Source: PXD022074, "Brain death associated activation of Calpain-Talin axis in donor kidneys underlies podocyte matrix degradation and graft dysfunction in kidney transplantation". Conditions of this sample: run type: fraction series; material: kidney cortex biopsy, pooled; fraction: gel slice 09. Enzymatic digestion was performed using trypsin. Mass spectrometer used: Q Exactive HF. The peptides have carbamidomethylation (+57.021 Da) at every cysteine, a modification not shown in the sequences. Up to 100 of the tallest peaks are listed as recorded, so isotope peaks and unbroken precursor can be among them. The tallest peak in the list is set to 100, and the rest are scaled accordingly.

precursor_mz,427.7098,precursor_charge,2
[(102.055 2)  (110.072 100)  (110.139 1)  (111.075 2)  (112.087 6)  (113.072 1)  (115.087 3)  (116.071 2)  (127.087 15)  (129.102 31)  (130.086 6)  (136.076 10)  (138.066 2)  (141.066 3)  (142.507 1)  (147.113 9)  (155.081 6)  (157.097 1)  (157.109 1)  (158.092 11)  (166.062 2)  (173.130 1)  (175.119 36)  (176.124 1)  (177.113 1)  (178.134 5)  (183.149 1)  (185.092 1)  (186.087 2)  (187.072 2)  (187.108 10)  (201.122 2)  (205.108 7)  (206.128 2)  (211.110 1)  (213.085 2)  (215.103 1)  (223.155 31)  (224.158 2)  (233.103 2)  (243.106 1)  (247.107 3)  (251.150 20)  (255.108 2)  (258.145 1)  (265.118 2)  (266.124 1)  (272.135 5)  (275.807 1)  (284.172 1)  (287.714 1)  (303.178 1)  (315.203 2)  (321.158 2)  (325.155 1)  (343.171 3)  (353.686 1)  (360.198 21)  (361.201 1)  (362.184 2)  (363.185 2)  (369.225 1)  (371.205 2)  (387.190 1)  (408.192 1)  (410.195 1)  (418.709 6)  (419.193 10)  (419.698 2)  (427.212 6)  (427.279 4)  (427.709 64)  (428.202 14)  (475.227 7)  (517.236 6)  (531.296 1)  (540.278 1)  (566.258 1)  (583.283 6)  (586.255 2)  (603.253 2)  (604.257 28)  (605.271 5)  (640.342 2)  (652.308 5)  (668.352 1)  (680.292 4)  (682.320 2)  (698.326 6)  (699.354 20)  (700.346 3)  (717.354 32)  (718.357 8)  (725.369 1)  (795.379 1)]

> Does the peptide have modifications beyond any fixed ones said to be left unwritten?
No reportable modification.

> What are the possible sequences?
HLEDANR, almost certain, 99%

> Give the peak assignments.
175.119 = y1, 360.198 = y3, 475.227 = y4, 717.354 = y6, 251.150 = b2, 566.258 = b5, 680.292 = b6, 157.109 = y1-H2O, 158.092 = y1-NH3, 272.135 = y2-NH3, 343.171 = y3-NH3, 586.255 = y5-H2O, 362.184 = b3-H2O, 223.155 = a2, 652.308 = a6, 418.709 = p-H2O^2, 419.193 = p-NH3^2, 427.709 = p^2, 186.087 = int(AN), 187.072 = int(DA), 102.055 = Imm-E, 110.072 = Imm-H, 112.087 = Imm-R-NH3, 111.075 = Imm-H+i, 176.124 = y1+i, 224.158 = a2+i, 361.201 = y3+i, 419.698 = p-NH3^2+i, 718.357 = y6+i

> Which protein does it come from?
Protein Hook homolog 2 (HOOK2, Q96ED9), residues 488 to 494.

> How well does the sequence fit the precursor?
Calculated m/z 427.7094 implies an error of +1.0 ppm.

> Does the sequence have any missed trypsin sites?
There are none.